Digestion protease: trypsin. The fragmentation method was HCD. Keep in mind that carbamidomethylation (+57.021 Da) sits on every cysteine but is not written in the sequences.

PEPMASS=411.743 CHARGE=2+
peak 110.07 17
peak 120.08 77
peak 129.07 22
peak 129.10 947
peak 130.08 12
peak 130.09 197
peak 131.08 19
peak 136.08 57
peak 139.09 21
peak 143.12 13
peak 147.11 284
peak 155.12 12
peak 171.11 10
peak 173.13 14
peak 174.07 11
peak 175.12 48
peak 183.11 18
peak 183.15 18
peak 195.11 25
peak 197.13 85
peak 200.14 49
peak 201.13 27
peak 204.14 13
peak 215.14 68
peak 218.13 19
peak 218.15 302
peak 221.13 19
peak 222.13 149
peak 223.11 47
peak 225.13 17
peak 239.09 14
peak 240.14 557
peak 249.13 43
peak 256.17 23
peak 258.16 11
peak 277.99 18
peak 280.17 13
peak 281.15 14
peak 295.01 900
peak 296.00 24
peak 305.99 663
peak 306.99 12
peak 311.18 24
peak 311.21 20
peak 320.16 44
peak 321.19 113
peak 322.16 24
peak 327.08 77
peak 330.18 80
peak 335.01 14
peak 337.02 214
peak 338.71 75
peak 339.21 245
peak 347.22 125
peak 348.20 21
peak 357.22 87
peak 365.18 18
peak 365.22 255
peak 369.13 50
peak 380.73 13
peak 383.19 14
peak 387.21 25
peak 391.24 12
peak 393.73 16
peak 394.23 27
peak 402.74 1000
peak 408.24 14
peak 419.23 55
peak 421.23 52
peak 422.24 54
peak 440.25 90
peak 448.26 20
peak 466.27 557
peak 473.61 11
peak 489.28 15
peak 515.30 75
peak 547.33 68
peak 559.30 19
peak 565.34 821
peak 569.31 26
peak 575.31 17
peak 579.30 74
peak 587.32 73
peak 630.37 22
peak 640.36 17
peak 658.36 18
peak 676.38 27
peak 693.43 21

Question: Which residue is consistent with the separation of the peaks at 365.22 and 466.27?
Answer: The residue mass of threonine (T) is 101.05, which matches the gap of 101.05.

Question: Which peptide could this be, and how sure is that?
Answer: EKVTFAK (prob. 99%)

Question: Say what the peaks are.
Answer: imm F at 120.08 | y1-H2O at 129.10 | y1-NH3 at 130.09 | y1 at 147.11 | y2-H2O at 200.14 | y2-NH3 at 201.13 | y2 at 218.15 | internal TF-CO at 221.13 | y4-NH3++ at 225.13 | b2-H2O at 240.14 | internal TF at 249.13 | internal TFA at 320.16 | y6-NH3++ at 338.71 | b3-H2O at 339.21 | y6++ at 347.22 | y3-NH3 at 348.20 | b3 at 357.22 | y3 at 365.22 | precursor-H2O++ at 402.74 | internal VTFA at 419.23 | b4-H2O at 440.25 | y4-H2O at 448.26 | y4 at 466.27 | y5-H2O at 547.33 | y5 at 565.34 | b5-H2O at 587.32 | b6-H2O at 658.36 | b6 at 676.38 | y6 at 693.43

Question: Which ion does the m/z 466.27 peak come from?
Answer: m/z 466.27 is labelled y4, which refers to the last 4 residues (TFAK), charge 1+.